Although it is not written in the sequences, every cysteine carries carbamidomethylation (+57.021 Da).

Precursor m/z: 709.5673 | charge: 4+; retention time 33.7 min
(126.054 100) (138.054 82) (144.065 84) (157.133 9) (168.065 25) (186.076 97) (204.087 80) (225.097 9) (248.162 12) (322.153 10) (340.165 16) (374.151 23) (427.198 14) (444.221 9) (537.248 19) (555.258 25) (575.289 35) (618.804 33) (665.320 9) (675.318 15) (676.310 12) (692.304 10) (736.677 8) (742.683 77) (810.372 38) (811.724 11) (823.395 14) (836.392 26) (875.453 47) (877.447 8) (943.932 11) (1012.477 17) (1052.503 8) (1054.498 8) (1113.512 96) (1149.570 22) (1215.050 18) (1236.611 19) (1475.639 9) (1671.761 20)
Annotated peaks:
138.054  HexNAc fragment
144.065  HexNAc fragment
168.065  HexNAc-2H2O
186.076  HexNAc-H2O
204.087  HexNAc
248.162  y(2)
322.153  b(3)-H2O
340.165  b(3)
427.198  b(4)
537.248  b(5)-H2O
555.258  b(5)
665.320  y(5)
675.318  y(17)^3
742.683  Y0^3
810.372  Y1^3
836.392  y(14)^2
875.453  y(7)
943.932  y(16)^2
1012.477  y(17)^2
1054.498  b(10)
1113.512  Y0^2
1215.050  Y1^2
1475.639  y(12)
1671.761  y(14)
Best match: TTHSQPVTSDCHPLCAWTK + O-linked sugar of composition HexNAc3 (+609.238 Da) (site open) (fairly high)

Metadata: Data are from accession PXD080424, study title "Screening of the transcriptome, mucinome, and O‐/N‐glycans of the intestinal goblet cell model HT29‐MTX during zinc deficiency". Derived from Homo sapiens. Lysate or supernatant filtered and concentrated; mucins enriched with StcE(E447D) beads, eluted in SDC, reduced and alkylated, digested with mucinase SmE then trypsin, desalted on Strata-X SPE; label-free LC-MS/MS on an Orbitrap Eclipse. Protease for the digest: trypsin. Setup: Orbitrap Eclipse, HCD.